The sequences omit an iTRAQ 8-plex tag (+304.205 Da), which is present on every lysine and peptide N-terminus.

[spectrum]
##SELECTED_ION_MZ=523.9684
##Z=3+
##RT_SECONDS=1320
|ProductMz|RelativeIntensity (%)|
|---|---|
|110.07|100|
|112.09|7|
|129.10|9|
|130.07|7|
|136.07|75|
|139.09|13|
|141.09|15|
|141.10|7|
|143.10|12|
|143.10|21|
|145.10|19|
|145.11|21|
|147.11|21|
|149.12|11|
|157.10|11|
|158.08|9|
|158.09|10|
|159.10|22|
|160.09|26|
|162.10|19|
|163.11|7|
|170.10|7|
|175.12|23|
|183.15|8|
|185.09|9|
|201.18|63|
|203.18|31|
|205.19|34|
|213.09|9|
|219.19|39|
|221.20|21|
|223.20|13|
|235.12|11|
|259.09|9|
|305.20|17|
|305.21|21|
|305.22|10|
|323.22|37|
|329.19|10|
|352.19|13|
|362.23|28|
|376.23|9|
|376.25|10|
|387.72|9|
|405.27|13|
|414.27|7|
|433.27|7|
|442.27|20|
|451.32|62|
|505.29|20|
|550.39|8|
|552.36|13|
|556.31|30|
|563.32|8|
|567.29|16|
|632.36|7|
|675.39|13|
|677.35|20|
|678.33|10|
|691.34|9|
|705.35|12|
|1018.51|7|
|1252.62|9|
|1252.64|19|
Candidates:
1. HNFAIMTK (0.99)
Mods: only the fixed ones
Theoretical neutral mass: 1568.8958 Da
Precursor mass error: -7.9 ppm
Explained intensity: 22%
Backbone bonds with an ion: 6 of 7
Taxon: Felis catus
Order taken from the database: I5-M6
Fragment matches:
ion	m/z
Imm-H	110.07
b3^2	352.19
b4^2	387.72
a1	414.27
b1	442.27
y1	451.32
y2	552.36
b2	556.31
a3	675.39

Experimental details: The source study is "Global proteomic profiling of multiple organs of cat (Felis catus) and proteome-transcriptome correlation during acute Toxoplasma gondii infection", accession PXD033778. The material is from Felis catus. Sample conditions: time: 7 days post-infection. Enzyme: trypsin. These spectra were measured on TripleTOF 5600.